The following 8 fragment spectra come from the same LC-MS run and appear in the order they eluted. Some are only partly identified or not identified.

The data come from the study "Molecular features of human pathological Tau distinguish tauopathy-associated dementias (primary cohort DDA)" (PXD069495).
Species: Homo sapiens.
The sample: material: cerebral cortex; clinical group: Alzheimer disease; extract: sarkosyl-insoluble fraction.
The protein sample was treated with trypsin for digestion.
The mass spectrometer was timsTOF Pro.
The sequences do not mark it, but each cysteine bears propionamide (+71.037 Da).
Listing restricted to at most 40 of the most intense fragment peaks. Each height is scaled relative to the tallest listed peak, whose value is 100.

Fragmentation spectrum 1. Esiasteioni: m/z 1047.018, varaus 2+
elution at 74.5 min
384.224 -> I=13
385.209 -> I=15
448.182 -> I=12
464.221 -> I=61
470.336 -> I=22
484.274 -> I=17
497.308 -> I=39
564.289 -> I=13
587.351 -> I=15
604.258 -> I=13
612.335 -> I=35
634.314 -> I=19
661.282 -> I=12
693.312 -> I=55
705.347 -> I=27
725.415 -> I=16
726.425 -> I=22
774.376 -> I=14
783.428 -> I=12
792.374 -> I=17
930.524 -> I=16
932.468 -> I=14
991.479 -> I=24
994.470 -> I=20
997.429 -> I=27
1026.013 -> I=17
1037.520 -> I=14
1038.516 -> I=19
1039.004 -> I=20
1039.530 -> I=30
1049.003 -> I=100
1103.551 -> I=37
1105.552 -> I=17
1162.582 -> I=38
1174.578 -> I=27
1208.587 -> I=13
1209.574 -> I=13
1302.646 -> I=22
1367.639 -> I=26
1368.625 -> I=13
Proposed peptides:
1. GAVVGIDLGTTNSCVAVMEGK with an M+1 precursor | very low, 25%
2. GAVVGIDLGTTN(deam)SCVAVMEGK | very low, 15%
The extra dalton could be deamidation or an isotope peak.
Assignments, assuming the first:
384.224 -> I=13 b5
385.209 -> I=15 int. VGID
448.182 -> I=12 ?
464.221 -> I=61 y4
470.336 -> I=22 ?
484.274 -> I=17 ?
497.308 -> I=39 b6
564.289 -> I=13 ?
587.351 -> I=15 ?
604.258 -> I=13 ?
612.335 -> I=35 b7
634.314 -> I=19 y6
661.282 -> I=12 ?
693.312 -> I=55 ?
705.347 -> I=27 ?
725.415 -> I=16 b8
726.425 -> I=22 ?
774.376 -> I=14 ?
783.428 -> I=12 ?
792.374 -> I=17 ?
930.524 -> I=16 ?
932.468 -> I=14 ?
991.479 -> I=24 ?
994.470 -> I=20 y9
997.429 -> I=27 ?
1026.013 -> I=17 ?
1037.520 -> I=14 prec-H2O++
1038.516 -> I=19 ?
1039.004 -> I=20 ?
1039.530 -> I=30 ?
1049.003 -> I=100 ?
1103.551 -> I=37 ?
1105.552 -> I=17 ?
1162.582 -> I=38 ?
1174.578 -> I=27 ?
1208.587 -> I=13 ?
1209.574 -> I=13 y11
1302.646 -> I=22 ?
1367.639 -> I=26 y13
1368.625 -> I=13 ?

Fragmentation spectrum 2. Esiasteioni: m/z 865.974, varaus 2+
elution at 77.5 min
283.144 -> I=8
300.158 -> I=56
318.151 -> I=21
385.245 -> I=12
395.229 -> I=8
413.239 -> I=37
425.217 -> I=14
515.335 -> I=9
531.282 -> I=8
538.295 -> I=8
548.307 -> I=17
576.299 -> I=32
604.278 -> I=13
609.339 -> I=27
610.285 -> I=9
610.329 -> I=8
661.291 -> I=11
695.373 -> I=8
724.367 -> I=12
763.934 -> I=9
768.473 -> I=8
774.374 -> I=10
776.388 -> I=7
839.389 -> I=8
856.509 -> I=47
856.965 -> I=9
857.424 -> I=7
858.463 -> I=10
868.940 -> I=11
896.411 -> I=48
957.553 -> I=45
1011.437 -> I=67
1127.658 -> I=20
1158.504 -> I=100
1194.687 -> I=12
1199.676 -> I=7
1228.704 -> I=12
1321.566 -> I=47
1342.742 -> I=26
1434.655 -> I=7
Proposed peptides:
1. GM(ox)IAGGTGITPMLQVIR | very high, 99%
Assignments:
283.144 -> I=8 ?
300.158 -> I=56 ?
318.151 -> I=21 b3
385.245 -> I=12 ?
395.229 -> I=8 ?
413.239 -> I=37 ?
425.217 -> I=14 ?
515.335 -> I=9 y4
531.282 -> I=8 ?
538.295 -> I=8 ?
548.307 -> I=17 ?
576.299 -> I=32 ?
604.278 -> I=13 b7
609.339 -> I=27 ?
610.285 -> I=9 ?
610.329 -> I=8 ?
661.291 -> I=11 b8
695.373 -> I=8 ?
724.367 -> I=12 ?
763.934 -> I=9 y15++
768.473 -> I=8 ?
774.374 -> I=10 b9
776.388 -> I=7 ?
839.389 -> I=8 ?
856.509 -> I=47 y7
856.965 -> I=9 prec-H2O++
857.424 -> I=7 b10-H2O
858.463 -> I=10 ?
868.940 -> I=11 ?
896.411 -> I=48 ?
957.553 -> I=45 y8
1011.437 -> I=67 ?
1127.658 -> I=20 y10
1158.504 -> I=100 ?
1194.687 -> I=12 ?
1199.676 -> I=7 ?
1228.704 -> I=12 y11
1321.566 -> I=47 ?
1342.742 -> I=26 y13
1434.655 -> I=7 ?

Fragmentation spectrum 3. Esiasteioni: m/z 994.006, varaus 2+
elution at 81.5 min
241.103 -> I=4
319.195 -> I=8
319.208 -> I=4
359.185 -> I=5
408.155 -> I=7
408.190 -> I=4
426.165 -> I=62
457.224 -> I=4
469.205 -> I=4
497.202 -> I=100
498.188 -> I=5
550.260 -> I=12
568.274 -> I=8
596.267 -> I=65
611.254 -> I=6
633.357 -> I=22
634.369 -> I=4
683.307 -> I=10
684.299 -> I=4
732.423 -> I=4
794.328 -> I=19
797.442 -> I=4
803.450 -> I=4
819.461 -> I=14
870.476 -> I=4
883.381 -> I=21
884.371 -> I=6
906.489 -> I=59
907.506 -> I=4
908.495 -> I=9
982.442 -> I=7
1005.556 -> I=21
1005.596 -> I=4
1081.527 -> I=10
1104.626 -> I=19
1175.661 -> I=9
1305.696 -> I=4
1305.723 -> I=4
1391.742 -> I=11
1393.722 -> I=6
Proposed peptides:
1. EQAN(-nh3)AVSEAVVSSVNTVATK | low, 45%
2. EQ(-nh3)ANAVSEAVVSSVNTVATK | very low, 30%
The doubt is over which residue is modified.
Assignments, assuming the first:
241.103 -> I=4 ?
319.195 -> I=8 y3
319.208 -> I=4 ?
359.185 -> I=5 ?
408.155 -> I=7 b4-H2O
408.190 -> I=4 ?
426.165 -> I=62 b4
457.224 -> I=4 ?
469.205 -> I=4 a5
497.202 -> I=100 b5
498.188 -> I=5 ?
550.260 -> I=12 ?
568.274 -> I=8 a6
596.267 -> I=65 b6
611.254 -> I=6 ?
633.357 -> I=22 y6
634.369 -> I=4 ?
683.307 -> I=10 b7
684.299 -> I=4 ?
732.423 -> I=4 y7
794.328 -> I=19 b8-H2O
797.442 -> I=4 ?
803.450 -> I=4 ?
819.461 -> I=14 y8
870.476 -> I=4 ?
883.381 -> I=21 b9
884.371 -> I=6 ?
906.489 -> I=59 y9
907.506 -> I=4 ?
908.495 -> I=9 ?
982.442 -> I=7 b10
1005.556 -> I=21 y10
1005.596 -> I=4 ?
1081.527 -> I=10 b11
1104.626 -> I=19 y11
1175.661 -> I=9 y12
1305.696 -> I=4 ?
1305.723 -> I=4 ?
1391.742 -> I=11 y14
1393.722 -> I=6 ?

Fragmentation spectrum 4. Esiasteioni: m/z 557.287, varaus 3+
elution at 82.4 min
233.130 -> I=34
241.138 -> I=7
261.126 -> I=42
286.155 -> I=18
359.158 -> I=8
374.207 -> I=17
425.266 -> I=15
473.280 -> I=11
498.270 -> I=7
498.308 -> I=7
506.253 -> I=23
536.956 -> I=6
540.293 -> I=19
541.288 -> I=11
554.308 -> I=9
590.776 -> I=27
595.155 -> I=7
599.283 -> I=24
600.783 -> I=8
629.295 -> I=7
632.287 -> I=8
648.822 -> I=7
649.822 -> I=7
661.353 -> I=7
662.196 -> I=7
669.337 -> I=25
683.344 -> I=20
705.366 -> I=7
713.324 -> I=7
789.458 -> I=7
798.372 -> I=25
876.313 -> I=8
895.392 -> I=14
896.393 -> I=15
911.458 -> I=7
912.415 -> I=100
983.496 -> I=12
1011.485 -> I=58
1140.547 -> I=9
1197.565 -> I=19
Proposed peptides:
1. (+26)-SFLVWVNEEDHLR | moderate, 80%
Assignments:
233.130 -> I=34 a2
241.138 -> I=7 ?
261.126 -> I=42 b2
286.155 -> I=18 int. VW
359.158 -> I=8 ?
374.207 -> I=17 b3
425.266 -> I=15 y3
473.280 -> I=11 b4
498.270 -> I=7 ?
498.308 -> I=7 int. LVWV
506.253 -> I=23 y8++
536.956 -> I=6 ?
540.293 -> I=19 y4
541.288 -> I=11 ?
554.308 -> I=9 ?
590.776 -> I=27 y9-NH3++
595.155 -> I=7 ?
599.283 -> I=24 y9++
600.783 -> I=8 ?
629.295 -> I=7 ?
632.287 -> I=8 ?
648.822 -> I=7 y10++
649.822 -> I=7 ?
661.353 -> I=7 ?
662.196 -> I=7 ?
669.337 -> I=25 y5
683.344 -> I=20 ?
705.366 -> I=7 y11++
713.324 -> I=7 ?
789.458 -> I=7 ?
798.372 -> I=25 y6
876.313 -> I=8 ?
895.392 -> I=14 y7-NH3
896.393 -> I=15 y7-NH3 isotope
911.458 -> I=7 ?
912.415 -> I=100 y7
983.496 -> I=12 b8-H2O
1011.485 -> I=58 y8
1140.547 -> I=9 ?
1197.565 -> I=19 y9

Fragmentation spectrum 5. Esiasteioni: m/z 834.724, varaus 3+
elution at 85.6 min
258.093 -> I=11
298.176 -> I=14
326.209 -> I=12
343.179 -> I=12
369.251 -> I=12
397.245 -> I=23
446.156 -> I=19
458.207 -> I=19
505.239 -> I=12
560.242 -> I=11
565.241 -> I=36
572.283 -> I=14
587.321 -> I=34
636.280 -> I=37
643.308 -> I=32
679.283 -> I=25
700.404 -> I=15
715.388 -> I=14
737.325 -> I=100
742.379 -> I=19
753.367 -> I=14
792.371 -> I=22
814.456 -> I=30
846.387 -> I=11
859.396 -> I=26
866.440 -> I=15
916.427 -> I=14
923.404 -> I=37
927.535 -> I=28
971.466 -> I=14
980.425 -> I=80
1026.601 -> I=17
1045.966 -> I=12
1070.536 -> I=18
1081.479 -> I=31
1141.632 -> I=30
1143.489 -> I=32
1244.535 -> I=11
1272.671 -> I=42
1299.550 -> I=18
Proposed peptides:
1. (+26)-LVSSPCCIVTSTYGWTANM(ox)ER | high, 85%
Assignments:
258.093 -> I=11 ?
298.176 -> I=14 ?
326.209 -> I=12 b3
343.179 -> I=12 ?
369.251 -> I=12 ?
397.245 -> I=23 ?
446.156 -> I=19 int. PCC
458.207 -> I=19 ?
505.239 -> I=12 ?
560.242 -> I=11 ?
565.241 -> I=36 y4
572.283 -> I=14 y5-CH4SO
587.321 -> I=34 ?
636.280 -> I=37 y5
643.308 -> I=32 ?
679.283 -> I=25 ?
700.404 -> I=15 ?
715.388 -> I=14 ?
737.325 -> I=100 y6
742.379 -> I=19 ?
753.367 -> I=14 ?
792.371 -> I=22 ?
814.456 -> I=30 ?
846.387 -> I=11 ?
859.396 -> I=26 ?
866.440 -> I=15 ?
916.427 -> I=14 y8-CH4SO
923.404 -> I=37 y7
927.535 -> I=28 ?
971.466 -> I=14 b8
980.425 -> I=80 y8
1026.601 -> I=17 ?
1045.966 -> I=12 ?
1070.536 -> I=18 b9
1081.479 -> I=31 ?
1141.632 -> I=30 ?
1143.489 -> I=32 y9
1244.535 -> I=11 y10
1272.671 -> I=42 ?
1299.550 -> I=18 ?

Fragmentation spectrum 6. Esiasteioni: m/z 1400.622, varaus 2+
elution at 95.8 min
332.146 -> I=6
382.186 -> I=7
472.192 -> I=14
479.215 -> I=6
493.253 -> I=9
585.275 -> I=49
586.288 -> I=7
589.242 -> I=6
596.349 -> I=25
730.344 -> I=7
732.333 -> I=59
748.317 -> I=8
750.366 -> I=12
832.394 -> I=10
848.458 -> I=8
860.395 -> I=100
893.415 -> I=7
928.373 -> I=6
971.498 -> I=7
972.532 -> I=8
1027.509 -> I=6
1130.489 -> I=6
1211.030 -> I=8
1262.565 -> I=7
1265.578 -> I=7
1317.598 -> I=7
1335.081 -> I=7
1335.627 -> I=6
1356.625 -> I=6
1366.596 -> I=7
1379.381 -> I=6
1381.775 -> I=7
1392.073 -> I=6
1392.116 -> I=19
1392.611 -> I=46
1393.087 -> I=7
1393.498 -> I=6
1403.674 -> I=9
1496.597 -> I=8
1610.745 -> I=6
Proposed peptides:
1. CPEALFQPSFLGMESCGIHETTFN | high, 85%
Assignments:
332.146 -> I=6 int. ETT
382.186 -> I=7 ?
472.192 -> I=14 b4
479.215 -> I=6 ?
493.253 -> I=9 ?
585.275 -> I=49 b5
586.288 -> I=7 ?
589.242 -> I=6 ?
596.349 -> I=25 ?
730.344 -> I=7 ?
732.333 -> I=59 b6
748.317 -> I=8 y6
750.366 -> I=12 ?
832.394 -> I=10 a7
848.458 -> I=8 ?
860.395 -> I=100 b7
893.415 -> I=7 ?
928.373 -> I=6 ?
971.498 -> I=7 ?
972.532 -> I=8 ?
1027.509 -> I=6 ?
1130.489 -> I=6 ?
1211.030 -> I=8 ?
1262.565 -> I=7 ?
1265.578 -> I=7 ?
1317.598 -> I=7 ?
1335.081 -> I=7 ?
1335.627 -> I=6 ?
1356.625 -> I=6 ?
1366.596 -> I=7 ?
1379.381 -> I=6 ?
1381.775 -> I=7 ?
1392.073 -> I=6 ?
1392.116 -> I=19 prec-NH3++
1392.611 -> I=46 prec-NH3++ isotope
1393.087 -> I=7 ?
1393.498 -> I=6 ?
1403.674 -> I=9 ?
1496.597 -> I=8 y13
1610.745 -> I=6 ?

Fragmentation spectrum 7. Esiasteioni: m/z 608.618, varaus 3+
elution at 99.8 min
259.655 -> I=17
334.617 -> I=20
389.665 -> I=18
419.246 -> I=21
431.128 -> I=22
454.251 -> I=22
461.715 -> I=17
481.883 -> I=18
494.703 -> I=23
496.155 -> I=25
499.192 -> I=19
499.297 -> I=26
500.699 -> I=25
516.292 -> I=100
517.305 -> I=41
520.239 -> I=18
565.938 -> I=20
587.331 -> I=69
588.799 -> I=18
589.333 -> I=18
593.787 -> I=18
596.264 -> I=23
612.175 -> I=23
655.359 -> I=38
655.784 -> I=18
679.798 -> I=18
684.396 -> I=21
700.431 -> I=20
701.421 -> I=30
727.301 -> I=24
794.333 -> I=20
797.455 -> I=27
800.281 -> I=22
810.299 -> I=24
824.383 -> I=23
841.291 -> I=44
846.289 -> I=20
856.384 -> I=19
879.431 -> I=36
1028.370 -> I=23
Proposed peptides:
1. IDIPSFDWPIAPFPR plus an iron(III) ion in place of three protons (+52.911 Da), site not determined | low, 40%
Assignments:
259.655 -> I=17 ?
334.617 -> I=20 ?
389.665 -> I=18 ?
419.246 -> I=21 y3
431.128 -> I=22 ?
454.251 -> I=22 ?
461.715 -> I=17 ?
481.883 -> I=18 ?
494.703 -> I=23 ?
496.155 -> I=25 ?
499.192 -> I=19 ?
499.297 -> I=26 ?
500.699 -> I=25 ?
516.292 -> I=100 y4
517.305 -> I=41 ?
520.239 -> I=18 ?
565.938 -> I=20 ?
587.331 -> I=69 y5
588.799 -> I=18 ?
589.333 -> I=18 ?
593.787 -> I=18 ?
596.264 -> I=23 ?
612.175 -> I=23 ?
655.359 -> I=38 ?
655.784 -> I=18 ?
679.798 -> I=18 ?
684.396 -> I=21 ?
700.431 -> I=20 ?
701.421 -> I=30 ?
727.301 -> I=24 ?
794.333 -> I=20 ?
797.455 -> I=27 y7
800.281 -> I=22 ?
810.299 -> I=24 ?
824.383 -> I=23 ?
841.291 -> I=44 b7
846.289 -> I=20 ?
856.384 -> I=19 ?
879.431 -> I=36 ?
1028.370 -> I=23 ?

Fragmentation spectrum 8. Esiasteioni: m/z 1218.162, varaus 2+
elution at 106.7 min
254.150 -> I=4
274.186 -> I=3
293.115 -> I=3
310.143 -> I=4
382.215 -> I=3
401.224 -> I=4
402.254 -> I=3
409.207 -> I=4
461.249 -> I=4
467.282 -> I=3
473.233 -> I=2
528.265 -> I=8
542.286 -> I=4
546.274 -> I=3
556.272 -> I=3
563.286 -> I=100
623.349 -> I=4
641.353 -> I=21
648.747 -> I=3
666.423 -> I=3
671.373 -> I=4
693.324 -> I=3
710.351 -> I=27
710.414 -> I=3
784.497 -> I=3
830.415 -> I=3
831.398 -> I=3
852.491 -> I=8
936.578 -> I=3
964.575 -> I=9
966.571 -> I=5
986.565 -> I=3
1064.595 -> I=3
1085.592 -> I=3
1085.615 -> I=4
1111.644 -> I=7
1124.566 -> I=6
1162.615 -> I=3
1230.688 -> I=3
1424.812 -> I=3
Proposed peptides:
1. LVAEDIPLLFSLLSDVFPGVQY | high, 90%
Assignments:
254.150 -> I=4 int. PGV
274.186 -> I=3 ?
293.115 -> I=3 y2-NH3
310.143 -> I=4 y2
382.215 -> I=3 ?
401.224 -> I=4 ?
402.254 -> I=3 ?
409.207 -> I=4 y3
461.249 -> I=4 ?
467.282 -> I=3 ?
473.233 -> I=2 ?
528.265 -> I=8 b5
542.286 -> I=4 ?
546.274 -> I=3 ?
556.272 -> I=3 ?
563.286 -> I=100 y5
623.349 -> I=4 b6-H2O
641.353 -> I=21 b6
648.747 -> I=3 ?
666.423 -> I=3 ?
671.373 -> I=4 ?
693.324 -> I=3 y6-NH3
710.351 -> I=27 y6
710.414 -> I=3 ?
784.497 -> I=3 ?
830.415 -> I=3 ?
831.398 -> I=3 ?
852.491 -> I=8 ?
936.578 -> I=3 a9
964.575 -> I=9 b9
966.571 -> I=5 ?
986.565 -> I=3 ?
1064.595 -> I=3 ?
1085.592 -> I=3 ?
1085.615 -> I=4 ?
1111.644 -> I=7 b10
1124.566 -> I=6 y10
1162.615 -> I=3 ?
1230.688 -> I=3 ?
1424.812 -> I=3 ?